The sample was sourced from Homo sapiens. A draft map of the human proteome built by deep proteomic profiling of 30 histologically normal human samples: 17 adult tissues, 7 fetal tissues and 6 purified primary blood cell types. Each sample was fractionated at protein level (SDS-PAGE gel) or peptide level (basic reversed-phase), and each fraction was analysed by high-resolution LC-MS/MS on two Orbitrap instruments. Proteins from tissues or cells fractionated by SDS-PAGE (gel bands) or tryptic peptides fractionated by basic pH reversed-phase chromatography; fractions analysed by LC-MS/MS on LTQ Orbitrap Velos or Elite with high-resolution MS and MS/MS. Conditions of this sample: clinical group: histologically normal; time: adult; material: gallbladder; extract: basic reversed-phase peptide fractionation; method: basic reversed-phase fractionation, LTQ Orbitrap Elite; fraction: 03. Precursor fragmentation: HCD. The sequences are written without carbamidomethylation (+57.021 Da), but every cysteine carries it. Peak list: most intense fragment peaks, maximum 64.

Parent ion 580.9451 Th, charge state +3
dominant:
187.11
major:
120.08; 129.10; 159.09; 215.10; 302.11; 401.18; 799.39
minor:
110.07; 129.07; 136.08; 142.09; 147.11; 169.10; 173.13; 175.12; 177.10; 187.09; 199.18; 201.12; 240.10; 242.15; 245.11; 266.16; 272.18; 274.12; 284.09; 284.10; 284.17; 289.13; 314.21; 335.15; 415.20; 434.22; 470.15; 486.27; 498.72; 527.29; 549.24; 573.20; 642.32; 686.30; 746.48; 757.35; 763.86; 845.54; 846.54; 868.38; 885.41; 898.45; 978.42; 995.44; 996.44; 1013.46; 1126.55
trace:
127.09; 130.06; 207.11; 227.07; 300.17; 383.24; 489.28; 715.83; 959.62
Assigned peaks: [(110.07, "Imm-H"), (129.10, "y1-H2O"), (147.11, "y1"), (159.09, "Imm-W"), (187.11, "a2"), (215.10, "b2"), (242.15, "IQ internal"), (266.16, "y2-H2O"), (272.18, "WI-CO internal"), (274.12, "DW-CO internal"), (284.17, "y2"), (300.17, "WI internal"), (302.11, "DW internal"), (383.24, "y3"), (401.18, "VDW internal"), (415.20, "DWI internal"), (498.72, "y9-NH3++"), (527.29, "y5"), (642.32, "y6"), (757.35, "y7"), (763.86, "y13++"), (868.38, "y8-NH3"), (885.41, "y8"), (996.44, "y9-NH3"), (1013.46, "y9"), (1126.55, "y10")]
Rank 1: DVVDWIQQDDGSVHK
Conf.: firm
Other candidates: none in contention
Error: +1.1 ppm; Explained intensity: 58%; Source protein: Protein-glutamine gamma-glutamyltransferase 2 (TGM2, P21980); Order not fixed by the main ion series: D1-V2, V3-W5, G11-S12